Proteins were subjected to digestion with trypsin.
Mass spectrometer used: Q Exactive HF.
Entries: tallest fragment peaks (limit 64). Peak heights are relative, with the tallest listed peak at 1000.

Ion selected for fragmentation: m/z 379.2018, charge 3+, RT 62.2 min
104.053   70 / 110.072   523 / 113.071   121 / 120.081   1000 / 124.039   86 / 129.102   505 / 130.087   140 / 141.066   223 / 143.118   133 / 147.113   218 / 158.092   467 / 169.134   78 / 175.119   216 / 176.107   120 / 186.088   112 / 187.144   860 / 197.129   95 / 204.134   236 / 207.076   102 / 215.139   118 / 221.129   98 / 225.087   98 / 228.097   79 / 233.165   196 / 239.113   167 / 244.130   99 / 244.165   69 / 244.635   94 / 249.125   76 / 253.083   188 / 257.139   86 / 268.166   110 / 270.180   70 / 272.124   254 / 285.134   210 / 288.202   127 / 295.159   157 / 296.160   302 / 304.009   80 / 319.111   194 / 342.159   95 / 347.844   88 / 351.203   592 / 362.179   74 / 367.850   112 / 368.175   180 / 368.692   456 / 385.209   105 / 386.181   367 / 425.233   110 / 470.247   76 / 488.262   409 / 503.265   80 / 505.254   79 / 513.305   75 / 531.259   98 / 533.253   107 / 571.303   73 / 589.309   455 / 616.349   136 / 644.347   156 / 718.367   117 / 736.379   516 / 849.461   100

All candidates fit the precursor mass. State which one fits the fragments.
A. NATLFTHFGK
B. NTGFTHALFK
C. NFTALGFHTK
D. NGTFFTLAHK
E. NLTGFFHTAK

Result: A, NATLFTHFGK.

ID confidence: 99%
Fragment assignments:
- y1, 147.11
- y2, 204.13
- y3, 351.20
- y3++, 176.11
- y4, 488.26
- y4++, 244.64
- y5, 589.31
- y5++, 295.16
- y6, 736.38
- y6++, 368.69
- y7, 849.46
- y7++, 425.23
- b2, 186.09
- y1-H2O, 129.10
- y1-NH3, 130.09
- y5-H2O, 571.30
- y6-H2O, 718.37
- a2, 158.09
- internal TL-CO, 187.14
- internal TL-H2O, 197.13
- internal TL, 215.14
- internal FT-CO, 221.13
- internal TH, 239.11
- internal FT, 249.13
- internal HF-CO, 257.14
- internal HF, 285.13
- internal HFG, 342.16
- internal FTH, 386.18
- internal FTHF, 533.25
- imm(H), 110.07
- imm(F), 120.08